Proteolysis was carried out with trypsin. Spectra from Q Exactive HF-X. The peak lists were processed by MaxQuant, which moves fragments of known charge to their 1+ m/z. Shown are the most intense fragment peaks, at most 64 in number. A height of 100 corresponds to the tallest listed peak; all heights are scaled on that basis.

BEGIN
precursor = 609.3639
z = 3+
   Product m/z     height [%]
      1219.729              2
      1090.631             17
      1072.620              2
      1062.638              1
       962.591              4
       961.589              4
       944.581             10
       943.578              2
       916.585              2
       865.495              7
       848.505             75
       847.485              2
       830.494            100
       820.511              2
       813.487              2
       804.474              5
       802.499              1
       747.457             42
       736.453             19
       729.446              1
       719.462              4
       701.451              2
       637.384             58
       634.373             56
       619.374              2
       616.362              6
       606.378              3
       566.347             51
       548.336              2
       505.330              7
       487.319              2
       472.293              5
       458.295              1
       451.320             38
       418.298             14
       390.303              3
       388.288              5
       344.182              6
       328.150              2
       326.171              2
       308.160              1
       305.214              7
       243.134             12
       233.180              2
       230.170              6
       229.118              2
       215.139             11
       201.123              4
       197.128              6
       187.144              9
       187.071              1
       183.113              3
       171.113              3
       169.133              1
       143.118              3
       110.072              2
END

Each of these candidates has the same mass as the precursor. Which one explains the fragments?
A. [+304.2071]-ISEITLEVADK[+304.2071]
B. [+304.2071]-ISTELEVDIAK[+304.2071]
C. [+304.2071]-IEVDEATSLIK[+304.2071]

Best fit: A
Number of matched b and y ions: 12 for A, 5 for B and 2 for C.

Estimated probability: 99%
Explained peaks: 143.118 (int(VA-CO)); 171.113 (int(VA)); 187.071 (int(AD)); 187.144 (int(IT-CO)); 197.128 (int(IT-H2O)); 201.123 (int(EV-CO)); 215.139 (int(IT)); 229.118 (int(EV)); 243.134 (int(EI)); 305.214 (whole tag); 326.171 (int(EIT-H2O)); 344.182 (int(EIT)); 390.303 (a1+); 418.298 (b1+); 451.320 (y1+); 487.319 (b2-H2O+); 505.330 (b2+); 548.336 (y2-H2O+); 566.347 (y2+); 606.378 (a3+); 616.362 (b3-H2O+); 619.374 (y3-H2O+); 634.373 (b3+); 637.384 (y3+); 719.462 (a4+); 729.446 (b4-H2O+); 736.453 (y4+); 747.457 (b4+); 820.511 (a5+); 830.494 (b5-H2O+); 847.485 (y5-H2O+); 848.505 (b5+); 865.495 (y5+); 943.578 (b6-H2O+); 961.589 (b6+); 962.591 (b6+ M+1); 1062.638 (a7+); 1072.620 (b7-H2O+); 1090.631 (b7+)